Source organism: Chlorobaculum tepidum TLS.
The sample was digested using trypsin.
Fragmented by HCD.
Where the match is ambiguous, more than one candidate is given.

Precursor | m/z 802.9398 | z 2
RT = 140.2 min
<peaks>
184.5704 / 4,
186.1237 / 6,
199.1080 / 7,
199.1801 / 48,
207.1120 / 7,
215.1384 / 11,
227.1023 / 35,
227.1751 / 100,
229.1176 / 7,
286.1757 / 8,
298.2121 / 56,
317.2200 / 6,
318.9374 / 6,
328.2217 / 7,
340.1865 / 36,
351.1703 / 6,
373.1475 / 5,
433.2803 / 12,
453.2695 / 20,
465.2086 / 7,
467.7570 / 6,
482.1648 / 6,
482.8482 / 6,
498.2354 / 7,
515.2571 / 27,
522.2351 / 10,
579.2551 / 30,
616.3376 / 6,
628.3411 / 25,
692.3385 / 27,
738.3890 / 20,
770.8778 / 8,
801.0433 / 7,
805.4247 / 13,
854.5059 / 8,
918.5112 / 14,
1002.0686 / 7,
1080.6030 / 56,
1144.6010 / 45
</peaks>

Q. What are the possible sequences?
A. LLAYPEIIIGGNM[Oxidation]GK (prob. 0.99)

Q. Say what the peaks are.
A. 186.1237 y2-H2O, 199.1080 internal-PE-CO, 199.1801 a2, 227.1023 internal-PE, 227.1751 b2, 298.2121 b3, 340.1865 internal-PEI, 351.1703 y3, 453.2695 internal-PEII, 465.2086 y4, 515.2571 y6-CH4SO, 522.2351 y5, 579.2551 y6, 628.3411 y7-CH4SO, 692.3385 y7, 805.4247 y8, 854.5059 y9-CH4SO, 918.5112 y9, 1080.6030 y11-CH4SO, 1144.6010 y11